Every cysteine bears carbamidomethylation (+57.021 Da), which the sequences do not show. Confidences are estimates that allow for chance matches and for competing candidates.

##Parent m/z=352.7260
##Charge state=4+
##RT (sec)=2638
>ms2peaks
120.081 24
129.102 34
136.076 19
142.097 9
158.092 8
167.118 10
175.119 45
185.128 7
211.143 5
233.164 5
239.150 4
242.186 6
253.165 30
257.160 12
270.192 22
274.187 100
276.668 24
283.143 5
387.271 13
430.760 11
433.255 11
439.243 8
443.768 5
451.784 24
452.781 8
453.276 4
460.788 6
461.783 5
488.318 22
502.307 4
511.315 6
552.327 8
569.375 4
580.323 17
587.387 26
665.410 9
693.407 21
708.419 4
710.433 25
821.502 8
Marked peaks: 175.119 is y1 +R, 274.187 is y2 +V, 387.271 is y3 +I, 488.318 is y4 +T, 587.387 is y5 +V, 270.192 is b2 +LR, 433.255 is b3 +Y, 580.323 is b4 +F, 693.407 is b5 +L, 821.502 is b6 +K, 460.788 is b7++ +V, 511.315 is b8++ +T, 158.092 is y1-NH3, 257.160 is y2-NH3, 569.375 is y5-H2O, 253.165 is b2-NH3, 451.784 is b7-H2O++, 502.307 is b8-H2O++, 552.327 is a4, 665.410 is a5, 242.186 is int(LK), 120.081 is imm F, 136.076 is imm Y
Candidate: LRYFLKVTIVR (almost certain)
PTMs: none; Formula: C68H114N18O14; Calculated mass: 1406.8762 Da; Intensity explained: 72%; Organism: Homo sapiens; Precursor neutral mass: 1406.875 Da

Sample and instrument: Sample source (organism): Homo sapiens. Digestion: trypsin. The spectra were recorded with HCD fragmentation.